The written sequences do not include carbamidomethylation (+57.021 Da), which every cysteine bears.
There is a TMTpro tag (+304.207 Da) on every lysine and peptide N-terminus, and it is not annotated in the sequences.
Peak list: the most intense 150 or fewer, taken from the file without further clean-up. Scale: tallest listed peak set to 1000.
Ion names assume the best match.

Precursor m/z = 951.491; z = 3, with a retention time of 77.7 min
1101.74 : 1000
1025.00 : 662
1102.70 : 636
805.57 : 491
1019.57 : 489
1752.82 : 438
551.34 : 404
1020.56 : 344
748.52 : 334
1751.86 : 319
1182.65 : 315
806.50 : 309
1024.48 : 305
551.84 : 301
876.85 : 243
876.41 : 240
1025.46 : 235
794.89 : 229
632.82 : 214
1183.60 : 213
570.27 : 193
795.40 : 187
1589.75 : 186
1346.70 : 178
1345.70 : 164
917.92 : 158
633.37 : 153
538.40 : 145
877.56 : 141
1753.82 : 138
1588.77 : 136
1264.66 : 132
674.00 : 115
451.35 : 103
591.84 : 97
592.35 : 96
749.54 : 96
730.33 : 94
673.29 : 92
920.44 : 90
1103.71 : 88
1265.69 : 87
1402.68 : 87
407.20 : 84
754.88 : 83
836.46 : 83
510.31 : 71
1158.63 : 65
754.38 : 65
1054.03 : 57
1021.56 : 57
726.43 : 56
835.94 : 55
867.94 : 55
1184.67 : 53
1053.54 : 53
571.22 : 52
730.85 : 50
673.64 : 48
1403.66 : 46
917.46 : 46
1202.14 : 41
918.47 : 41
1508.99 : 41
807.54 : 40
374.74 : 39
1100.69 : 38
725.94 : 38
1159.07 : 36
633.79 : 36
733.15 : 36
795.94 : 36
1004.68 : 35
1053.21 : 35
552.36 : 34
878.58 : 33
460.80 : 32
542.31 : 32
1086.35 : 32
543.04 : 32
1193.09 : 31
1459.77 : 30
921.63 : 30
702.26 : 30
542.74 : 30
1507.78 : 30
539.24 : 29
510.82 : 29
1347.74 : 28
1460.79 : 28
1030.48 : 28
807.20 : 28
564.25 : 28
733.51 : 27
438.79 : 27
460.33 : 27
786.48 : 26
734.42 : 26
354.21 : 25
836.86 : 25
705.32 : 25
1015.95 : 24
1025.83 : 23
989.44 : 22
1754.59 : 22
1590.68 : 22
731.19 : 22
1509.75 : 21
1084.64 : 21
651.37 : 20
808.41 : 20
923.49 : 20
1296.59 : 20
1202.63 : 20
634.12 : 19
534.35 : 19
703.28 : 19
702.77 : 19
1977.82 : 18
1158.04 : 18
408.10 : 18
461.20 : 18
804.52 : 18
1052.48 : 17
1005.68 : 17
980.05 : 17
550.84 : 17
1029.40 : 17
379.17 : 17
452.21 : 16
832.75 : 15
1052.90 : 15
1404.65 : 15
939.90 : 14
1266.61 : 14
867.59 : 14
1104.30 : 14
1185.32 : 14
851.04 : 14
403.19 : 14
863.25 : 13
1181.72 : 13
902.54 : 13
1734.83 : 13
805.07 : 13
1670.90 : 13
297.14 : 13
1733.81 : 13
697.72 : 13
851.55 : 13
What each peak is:
mz,ion
451.35,y1 +K
538.40,y2 +S
651.37,y3 +L
748.52,y4 +P
805.57,y5 +G
438.79,y6++ +A
1004.68,y7 +Q
1101.74,y8 +P
551.34,y8++
1264.66,y9 +Y
632.82,y9++
725.94,y11++ +GE
1507.78,y12 +G
754.88,y12++
1670.90,y13 +Y
835.94,y13++
917.92,y14++ +Y
920.44,b6
1019.57,b7 +V
1182.65,b8 +Y
591.84,b8++
1345.70,b9 +Y
1402.68,b10 +G
1459.77,b11 +G
730.33,b11++
1588.77,b12 +E
794.89,b12++
1751.86,b13 +Y
876.85,b13++
1024.48,b16++ +PQA
1053.21,b17++ +G
1084.64,y8-NH3
452.21,y1 M+1
539.24,y2 M+1
749.54,y4 M+1
806.50,y5 M+1
921.63,b6 M+1
1005.68,y7 M+1
1020.56,b7 M+1
1102.70,y8 M+1
1183.60,b8 M+1
1265.69,y9 M+1
1403.66,b10 M+1
1460.79,b11 M+1
Match: NSDADLVYYGGEYPQAGPLSK
Assignment confidence: almost certain, 99%
Mods: only the fixed ones
Cleavages seen: 15 of 20
From protein: Branched-chain amino acid ABC transporter, amino acid-binding protein (KY5_1964, A0A291Q5U5)
Protein's organism: Streptomyces formicae
Residues the ladder does not order: N1-L6

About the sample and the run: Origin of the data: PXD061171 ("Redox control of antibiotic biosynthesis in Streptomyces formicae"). Organism of origin: Streptomyces formicae. Sample details: material: whole-cell biomass; medium: SFM agar; time: 5 days growth. Enzymatic digestion was performed using trypsin. Instrument used: Orbitrap Eclipse. Fragmentation used: CID. Fragment tolerance: 0.5 m/z.